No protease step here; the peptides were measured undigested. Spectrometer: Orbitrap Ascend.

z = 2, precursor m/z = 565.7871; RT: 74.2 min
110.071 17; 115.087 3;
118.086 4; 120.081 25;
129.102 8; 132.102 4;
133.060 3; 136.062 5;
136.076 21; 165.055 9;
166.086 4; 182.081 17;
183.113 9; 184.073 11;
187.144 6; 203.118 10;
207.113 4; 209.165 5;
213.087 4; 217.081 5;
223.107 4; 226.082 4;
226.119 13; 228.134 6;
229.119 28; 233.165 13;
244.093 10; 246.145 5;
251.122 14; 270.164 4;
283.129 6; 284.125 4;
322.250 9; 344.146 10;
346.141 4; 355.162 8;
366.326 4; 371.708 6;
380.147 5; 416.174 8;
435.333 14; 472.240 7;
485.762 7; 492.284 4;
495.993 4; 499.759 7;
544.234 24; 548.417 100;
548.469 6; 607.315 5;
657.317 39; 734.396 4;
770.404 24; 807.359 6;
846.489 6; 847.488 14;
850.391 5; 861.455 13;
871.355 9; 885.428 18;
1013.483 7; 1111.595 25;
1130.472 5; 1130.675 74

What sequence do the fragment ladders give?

Neutral mass 1129.560 Da (precursor m/z 565.7871, 2+).

b ladder, read from the N-terminal end, beginning with a proton (1.007):
b? 416.174: +415.167 = unidentified residues
b? 544.234: +128.060 = Q
b? 657.317: +113.083 = L/I
b? 770.404: +113.087 = L/I
b? 885.428: +115.024 = D
b? 1013.483: +128.055 = Q
From: last b ion; to: whole peptide (MH+ - H2O); difference: 99.07 = V

Sequence with mass gaps: [415.167]QLLDQV. I and L are not distinguished.

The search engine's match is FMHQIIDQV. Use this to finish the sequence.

- FMH: calculated 415.168, observed 415.167
The peptide's calculated mass is 1129.559 Da.

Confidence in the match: secure, 99%
Labelled peaks: 118.09 (y1), 246.15 (y2), 416.17 (b3), 544.23 (b4), 657.32 (b5), 770.40 (b6), 885.43 (b7), 1013.48 (b8), 228.13 (y2-H2O), 229.12 (y2-NH3), 344.15 (y3-NH3), 251.12 (a2), 110.07 (imm. H), 120.08 (imm. F)